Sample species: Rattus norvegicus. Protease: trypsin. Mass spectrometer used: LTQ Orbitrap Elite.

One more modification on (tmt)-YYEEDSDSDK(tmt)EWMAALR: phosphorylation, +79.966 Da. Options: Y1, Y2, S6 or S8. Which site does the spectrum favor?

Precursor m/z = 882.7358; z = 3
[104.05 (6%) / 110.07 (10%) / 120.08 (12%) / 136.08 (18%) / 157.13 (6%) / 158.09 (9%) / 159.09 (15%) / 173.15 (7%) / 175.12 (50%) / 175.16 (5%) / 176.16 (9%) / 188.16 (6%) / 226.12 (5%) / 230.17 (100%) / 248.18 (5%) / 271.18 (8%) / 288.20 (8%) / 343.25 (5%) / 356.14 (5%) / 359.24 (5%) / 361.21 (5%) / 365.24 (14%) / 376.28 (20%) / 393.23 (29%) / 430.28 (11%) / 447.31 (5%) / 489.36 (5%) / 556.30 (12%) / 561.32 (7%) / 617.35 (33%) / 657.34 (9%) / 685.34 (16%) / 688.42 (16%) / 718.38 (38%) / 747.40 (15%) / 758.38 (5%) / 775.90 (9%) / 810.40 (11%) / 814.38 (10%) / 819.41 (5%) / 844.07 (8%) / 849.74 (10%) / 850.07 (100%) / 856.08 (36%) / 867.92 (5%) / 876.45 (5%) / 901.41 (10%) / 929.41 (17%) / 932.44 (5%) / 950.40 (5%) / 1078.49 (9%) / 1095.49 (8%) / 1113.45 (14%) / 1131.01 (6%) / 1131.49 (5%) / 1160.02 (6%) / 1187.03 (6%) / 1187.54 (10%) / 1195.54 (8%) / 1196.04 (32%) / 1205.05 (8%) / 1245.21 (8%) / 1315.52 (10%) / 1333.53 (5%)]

Checked against y10²⁺ at 718.38 and y11²⁺ at 775.90: S6 fits, no fit for S8. Ion(s) b2 at 556.30, b3 at 685.34 and b5 at 929.41: match for S6, no match for Y2. Take b1 at 393.23, b3 at 685.34 and b5 at 929.41: this evidence fits S6 and not Y1. The modification is located at S6, i.e. (tmt)-YYEEDS(ph)DSDK(tmt)EWMAALR.

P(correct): 98%
Labelled peaks: imm. M 104.05; imm. Y 136.08; y1-NH3 158.09; imm. W 159.09; y1 175.12; cleaved tag 230.17; y2-NH3 271.18; y2 288.20; y3 359.24; a1 365.24; b1 393.23; y4 430.28; b2 556.30; y5 561.32; y8²⁺ 617.35; a3 657.34; b3 685.34; y10²⁺ 718.38; y6 747.40; y11²⁺ 775.90; y12-H3PO4²⁺ 810.40; b4 814.38; precursor-H3PO4³⁺ 850.07; y13-H3PO4²⁺ 867.92; y7 876.45; b11-H3PO4²⁺ 901.41; b5 929.41; y14-H3PO4²⁺ 932.44; b11²⁺ 950.40; y16-H3PO4²⁺ 1078.49; b14-H3PO4²⁺ 1095.49; b7-H3PO4 1113.45; b15-H3PO4²⁺ 1131.01; b9-H3PO4 1315.52